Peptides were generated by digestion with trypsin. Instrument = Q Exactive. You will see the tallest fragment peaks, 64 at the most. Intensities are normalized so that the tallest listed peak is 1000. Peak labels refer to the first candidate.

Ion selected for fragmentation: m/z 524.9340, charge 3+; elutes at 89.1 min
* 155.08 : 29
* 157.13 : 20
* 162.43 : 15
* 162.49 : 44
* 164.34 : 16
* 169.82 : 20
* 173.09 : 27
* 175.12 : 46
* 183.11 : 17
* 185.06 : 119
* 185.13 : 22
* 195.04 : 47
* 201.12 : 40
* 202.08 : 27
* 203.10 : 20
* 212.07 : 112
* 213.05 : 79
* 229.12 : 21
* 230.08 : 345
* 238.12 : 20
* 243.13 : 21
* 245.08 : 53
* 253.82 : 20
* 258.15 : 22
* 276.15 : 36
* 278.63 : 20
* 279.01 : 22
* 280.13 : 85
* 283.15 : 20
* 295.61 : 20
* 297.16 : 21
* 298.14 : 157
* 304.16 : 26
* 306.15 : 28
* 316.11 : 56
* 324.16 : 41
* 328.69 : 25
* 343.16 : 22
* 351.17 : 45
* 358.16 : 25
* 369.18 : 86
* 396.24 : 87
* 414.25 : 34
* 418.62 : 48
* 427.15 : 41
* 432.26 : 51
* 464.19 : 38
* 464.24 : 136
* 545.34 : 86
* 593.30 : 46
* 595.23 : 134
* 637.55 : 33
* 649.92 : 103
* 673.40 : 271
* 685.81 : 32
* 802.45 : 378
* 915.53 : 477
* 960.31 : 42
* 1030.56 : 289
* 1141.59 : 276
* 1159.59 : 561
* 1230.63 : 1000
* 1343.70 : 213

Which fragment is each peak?
  276.15 y2
  432.26 y3
  545.34 y4
  673.40 y5
  802.45 y6
  915.53 y7
  1030.56 y8
  1159.59 y9
  1230.63 y10
  1343.70 y11
  230.08 b2
  343.16 b3
  258.15 y2-H2O
  414.25 y3-H2O
  328.69 y5-NH3^2
  1141.59 y9-H2O
  212.07 b2-H2O
  213.05 b2-NH3
  202.08 a2
  157.13 internal LA-CO
  185.13 internal LA
  201.12 internal DL-CO
  229.12 internal DL
  243.13 internal LE
  245.08 internal ED
  316.11 internal AED
  358.16 internal EDL

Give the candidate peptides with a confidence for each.
DNLAEDLEQIREK, 0.99

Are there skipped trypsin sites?
The sequence shows 1: after R11.

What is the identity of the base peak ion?
The peak at m/z 1230.63 is assigned to y10, which represents the last 10 residues (AEDLEQIREK), charge 1+.

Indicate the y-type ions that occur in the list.
y2, y3, y4, y5, y6, y7, y8, y9, y10 and y11.

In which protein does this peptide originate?
Vimentin A2-like isoform X1 (LOC113045354, A0A6P6JNR5, Carassius auratus), residues 186 to 198; the same sequence is also encoded elsewhere (other genes: 1).